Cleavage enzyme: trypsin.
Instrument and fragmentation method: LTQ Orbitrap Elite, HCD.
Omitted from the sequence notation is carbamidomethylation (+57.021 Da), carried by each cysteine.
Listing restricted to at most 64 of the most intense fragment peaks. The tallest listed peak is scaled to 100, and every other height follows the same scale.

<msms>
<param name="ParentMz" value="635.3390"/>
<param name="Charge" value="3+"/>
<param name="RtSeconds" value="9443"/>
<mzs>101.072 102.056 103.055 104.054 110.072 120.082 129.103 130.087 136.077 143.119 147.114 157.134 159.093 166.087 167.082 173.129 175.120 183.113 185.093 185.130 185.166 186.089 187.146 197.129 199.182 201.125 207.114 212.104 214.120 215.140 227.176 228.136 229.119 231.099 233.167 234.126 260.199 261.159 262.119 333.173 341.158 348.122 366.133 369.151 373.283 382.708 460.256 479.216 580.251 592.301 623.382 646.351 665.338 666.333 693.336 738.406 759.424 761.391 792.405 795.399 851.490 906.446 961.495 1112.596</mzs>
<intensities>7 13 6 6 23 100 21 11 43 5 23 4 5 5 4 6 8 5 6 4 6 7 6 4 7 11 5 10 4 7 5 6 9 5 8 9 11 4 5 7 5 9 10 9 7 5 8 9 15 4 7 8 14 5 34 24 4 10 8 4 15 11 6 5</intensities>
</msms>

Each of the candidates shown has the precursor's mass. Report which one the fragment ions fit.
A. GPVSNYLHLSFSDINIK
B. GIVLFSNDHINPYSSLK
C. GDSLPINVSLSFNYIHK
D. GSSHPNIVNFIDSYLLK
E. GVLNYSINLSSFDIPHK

Option D, GSSHPNIVNFIDSYLLK. The number of matched b and y ions is 2 for A, 2 for B, 1 for C, 13 for D and 1 for E.

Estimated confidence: firm, 99%
Fragment assignments: 110.072 (immonium H); 120.082 (immonium F); 129.103 (y1-H2O+); 130.087 (y1-NH3+); 136.077 (immonium Y); 147.114 (y1+); 187.146 (y3++); 199.182 (internal LL-CO); 201.125 (internal ID-CO); 212.104 (internal PN); 214.120 (internal VN); 227.176 (internal LL); 228.136 (internal NI); 229.119 (internal ID); 234.126 (internal NF-CO); 260.199 (y2+); 262.119 (internal NF); 341.158 (a4+); 348.122 (internal DSY-H2O); 366.133 (internal DSY); 369.151 (b4+); 373.283 (y3+); 479.216 (internal IDSY); 580.251 (b6+); 623.382 (y5+); 665.338 (a7+); 693.336 (b7+); 738.406 (y6+); 759.424 (y13-H2O++); 792.405 (b8+); 851.490 (y7+); 906.446 (b9+); 1112.596 (y9+)